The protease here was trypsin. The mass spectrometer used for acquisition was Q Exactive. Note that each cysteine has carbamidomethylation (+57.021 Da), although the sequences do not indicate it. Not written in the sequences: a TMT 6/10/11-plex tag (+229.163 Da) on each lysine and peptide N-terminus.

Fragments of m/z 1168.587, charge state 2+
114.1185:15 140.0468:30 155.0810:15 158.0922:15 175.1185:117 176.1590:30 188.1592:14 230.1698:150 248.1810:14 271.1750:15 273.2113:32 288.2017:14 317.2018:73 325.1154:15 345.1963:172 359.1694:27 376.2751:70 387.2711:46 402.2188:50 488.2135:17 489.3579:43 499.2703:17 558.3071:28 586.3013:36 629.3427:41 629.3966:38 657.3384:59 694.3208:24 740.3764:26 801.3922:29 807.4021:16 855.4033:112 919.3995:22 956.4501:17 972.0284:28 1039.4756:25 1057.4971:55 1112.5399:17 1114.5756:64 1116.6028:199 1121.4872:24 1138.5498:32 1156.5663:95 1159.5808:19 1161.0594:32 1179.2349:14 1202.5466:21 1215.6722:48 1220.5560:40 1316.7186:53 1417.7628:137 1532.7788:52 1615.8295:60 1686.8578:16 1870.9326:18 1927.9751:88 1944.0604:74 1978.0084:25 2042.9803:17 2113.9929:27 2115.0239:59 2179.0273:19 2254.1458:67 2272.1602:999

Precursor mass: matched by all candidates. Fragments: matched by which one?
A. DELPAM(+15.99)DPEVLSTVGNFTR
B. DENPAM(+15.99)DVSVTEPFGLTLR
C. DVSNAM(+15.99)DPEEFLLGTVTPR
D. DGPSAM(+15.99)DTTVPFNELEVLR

D; DGPSAM(+15.99)DTTVPFNELEVLR.

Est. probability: 0.99
Peak identities: y1-NH3 = 158.0922 | y1 = 175.1185 | tag ion = 230.1698 | y2-NH3 = 271.1750 | y2 = 288.2017 | a1 = 317.2018 | b1 = 345.1963 | int(PFN) = 359.1694 | y3 = 387.2711 | b2 = 402.2188 | int(PFNE) = 488.2135 | b3 = 499.2703 | a4 = 558.3071 | b4 = 586.3013 | a5 = 629.3427 | y5 = 629.3966 | b5 = 657.3384 | b6-CH4SO = 740.3764 | b7-CH4SO = 855.4033 | b7 = 919.3995 | b8-CH4SO = 956.4501 | b9-CH4SO = 1057.4971 | y9 = 1116.6028 | b9 = 1121.4872 | b10-CH4SO = 1156.5663 | p-H2O(2+) = 1159.5808 | b10-H2O = 1202.5466 | y10 = 1215.6722 | b10 = 1220.5560 | y11 = 1316.7186 | y12 = 1417.7628 | y13 = 1532.7788 | y14-CH4SO = 1615.8295 | y15-CH4SO = 1686.8578 | y18-CH4SO = 1927.9751